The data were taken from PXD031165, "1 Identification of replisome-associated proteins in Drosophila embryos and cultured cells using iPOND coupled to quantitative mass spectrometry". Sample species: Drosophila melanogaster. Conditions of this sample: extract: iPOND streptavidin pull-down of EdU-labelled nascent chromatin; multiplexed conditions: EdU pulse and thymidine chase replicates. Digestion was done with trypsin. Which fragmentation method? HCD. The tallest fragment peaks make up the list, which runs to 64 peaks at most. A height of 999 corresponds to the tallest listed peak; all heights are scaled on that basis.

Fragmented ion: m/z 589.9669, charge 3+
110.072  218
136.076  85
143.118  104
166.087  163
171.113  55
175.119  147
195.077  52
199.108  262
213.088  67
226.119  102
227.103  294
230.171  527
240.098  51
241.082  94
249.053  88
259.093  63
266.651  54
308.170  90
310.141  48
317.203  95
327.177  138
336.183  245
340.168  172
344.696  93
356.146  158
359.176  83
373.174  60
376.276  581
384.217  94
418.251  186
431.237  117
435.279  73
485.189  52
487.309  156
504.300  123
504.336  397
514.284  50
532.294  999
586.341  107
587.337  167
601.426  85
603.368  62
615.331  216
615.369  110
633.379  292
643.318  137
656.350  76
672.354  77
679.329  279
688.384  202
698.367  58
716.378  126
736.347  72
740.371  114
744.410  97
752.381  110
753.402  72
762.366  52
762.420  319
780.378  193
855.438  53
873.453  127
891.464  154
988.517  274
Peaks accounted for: 171.113: internal-TP-CO, 199.108: internal-TP, 227.103: internal-PE, 230.171: tag ion, 241.082: internal-EE-H2O, 259.093: internal-EE, 317.203: b1+, 356.146: internal-PEE, 376.276: y1+, 418.251: b2+, 485.189: internal-PEEE, 487.309: y2-NH3+, 504.300: a3+, 504.336: y2+, 514.284: b3-H2O+, 532.294: b3+, 615.331: b4-CH4SO+, 615.369: y3-H2O+, 633.379: y3+, 679.329: b4+, 716.378: b5-CH4SO+, 744.410: y4-H2O+, 752.381: a5+, 762.366: b5-H2O+, 762.420: y4+, 780.378: b5+, 873.453: y5-H2O+, 891.464: y5+, 988.517: y6+
Best match: (+229.16)-STNM(+15.99)TPEEEQK(+229.16)
Certainty: 0.99
Formula: C67[13C]8H124N16[15N]2O28S
Calculated mass: 1766.8762 Da
Mass error: +1.5 ppm
Matched intensity: 64%
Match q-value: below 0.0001
Observed mass: 1766.879 Da
Residues whose order the peaks leave open: none